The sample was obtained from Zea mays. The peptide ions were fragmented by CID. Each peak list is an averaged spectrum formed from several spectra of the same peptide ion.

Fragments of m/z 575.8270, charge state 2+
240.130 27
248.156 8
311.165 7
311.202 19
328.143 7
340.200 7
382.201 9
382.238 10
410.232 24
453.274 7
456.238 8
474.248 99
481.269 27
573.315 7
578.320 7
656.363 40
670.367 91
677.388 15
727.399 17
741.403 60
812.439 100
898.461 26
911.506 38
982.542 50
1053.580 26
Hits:
- PAAVAAPVPETK: 99%
Mods: none; Theoretical neutral mass: 1149.6394 Da; Matched intensity: 83%; Backbone bonds with an ion: 9 of 11; Order not shown by the fragments: P9-E10, T11-K12
Assignments: b3 at 240.130, y2 at 248.156, int PET at 328.143, a5 at 382.238, b5 at 410.232, a6 at 453.274, y4-H2O at 456.238, y4 at 474.248, b6 at 481.269, y5 at 573.315, b7 at 578.320, y6 at 670.367, b8 at 677.388, y7 at 741.403, y8 at 812.439, y9 at 911.506, y10 at 982.542, y11 at 1053.580